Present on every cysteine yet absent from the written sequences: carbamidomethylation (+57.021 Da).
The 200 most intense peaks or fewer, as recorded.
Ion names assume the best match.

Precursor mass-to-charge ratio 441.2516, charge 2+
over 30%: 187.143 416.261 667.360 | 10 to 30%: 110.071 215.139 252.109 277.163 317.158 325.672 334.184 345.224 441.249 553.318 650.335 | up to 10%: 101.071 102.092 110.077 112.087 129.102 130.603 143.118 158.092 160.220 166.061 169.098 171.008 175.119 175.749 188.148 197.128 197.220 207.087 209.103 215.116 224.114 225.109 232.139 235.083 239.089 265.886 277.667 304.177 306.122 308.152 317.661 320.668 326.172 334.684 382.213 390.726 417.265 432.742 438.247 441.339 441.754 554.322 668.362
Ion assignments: [(175.119, "y1"), (232.139, "y2"), (345.224, "y3"), (416.261, "y4"), (553.318, "y5"), (277.163, "y5^2+"), (667.360, "y6"), (334.184, "y6^2+"), (390.726, "y7^2+"), (215.139, "b2"), (158.092, "y1-17"), (215.116, "y2-17"), (650.335, "y6-17"), (325.672, "y6-17^2+"), (382.213, "y7-17^2+"), (197.128, "b2-18"), (225.109, "b4-17^2+"), (187.143, "a2"), (441.249, "prec^2+"), (209.103, "HA internal"), (224.114, "NH-28 internal"), (252.109, "NH internal"), (110.071, "immonium H"), (112.087, "immonium R-17"), (188.148, "a2 iso1"), (277.667, "y5^2+ iso1"), (326.172, "y6-17^2+ iso1"), (334.684, "y6^2+ iso1"), (417.265, "y4 iso1"), (441.754, "prec^2+ iso1"), (554.322, "y5 iso1"), (668.362, "y6 iso1")]
Proposed peptide: TLNHALGR (near certain)
Elemental formula: C37H64N14O11
Theoretical neutral mass: 880.4879 Da
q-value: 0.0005
Source protein: Gvp36 protein (DASC09_048980, A0AAV5QTW2)
Measured neutral mass: 880.489 Da
Residues the ladder does not order: none

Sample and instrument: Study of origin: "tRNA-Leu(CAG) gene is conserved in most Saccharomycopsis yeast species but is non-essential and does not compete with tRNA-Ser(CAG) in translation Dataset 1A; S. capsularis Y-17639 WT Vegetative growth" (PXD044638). Source organism: Saccharomycopsis capsularis. Conditions of this sample: strain: NRRL Y-17639; genotype: wild type; material: cells; medium: YPD agar; time: vegetative growth, 3 days. The peptides result from digestion with trypsin. Precursors were fragmented using HCD; instrument: Q Exactive.